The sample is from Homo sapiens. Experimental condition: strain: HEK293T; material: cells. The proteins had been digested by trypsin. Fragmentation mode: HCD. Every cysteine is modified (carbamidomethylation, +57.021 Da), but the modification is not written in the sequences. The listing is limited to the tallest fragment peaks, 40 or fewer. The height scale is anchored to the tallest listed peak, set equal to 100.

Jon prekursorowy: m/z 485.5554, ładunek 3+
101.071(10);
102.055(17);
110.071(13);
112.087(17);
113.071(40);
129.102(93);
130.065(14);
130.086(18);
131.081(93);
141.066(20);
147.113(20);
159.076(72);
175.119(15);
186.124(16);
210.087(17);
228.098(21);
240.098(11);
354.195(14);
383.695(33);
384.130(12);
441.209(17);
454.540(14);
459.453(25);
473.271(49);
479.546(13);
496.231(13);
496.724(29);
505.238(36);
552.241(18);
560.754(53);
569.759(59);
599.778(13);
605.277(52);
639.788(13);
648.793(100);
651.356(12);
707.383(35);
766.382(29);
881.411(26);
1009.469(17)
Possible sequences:
* GTSAEQDN[Deamidated]RFSNK	85%
* GTSAEQDNRFSN[Deamidated]K	10%
The doubt is over which residue is modified.
Modifications: deamidation on N8
Calculated monoisotopic mass: 1453.6433 Da
Precursor mass error: +0.7 ppm
Bonds covered: 9 of 12
Residues whose order the peaks leave open: G1-T2, R9-S11
Fragment ions under the best match:
* 648.79 = y11 2+
* 129.10 = y1-H2O
* 131.08 = y2 2+
* 159.08 = b2
* 569.76 = y9 2+
* 560.75 = y9-H2O 2+
* 605.28 = y10 2+
* 505.24 = y8 2+
* 383.70 = y6 2+
* 496.72 = y8-NH3 2+
* 766.38 = y6
* 881.41 = y7
* 228.10 = b3-H2O
* 147.11 = y1
* 141.07 = b2-H2O
* 130.09 = y1-NH3
* 441.21 = y7 2+
* 1009.47 = y8
* 112.09 = immonium R-NH3
* 102.06 = immonium E
* 479.55 = parent-H2O 3+
* 496.23 = y8-H2O 2+
* 639.79 = y11-H2O 2+
* 651.36 = y5
* 101.07 = immonium Q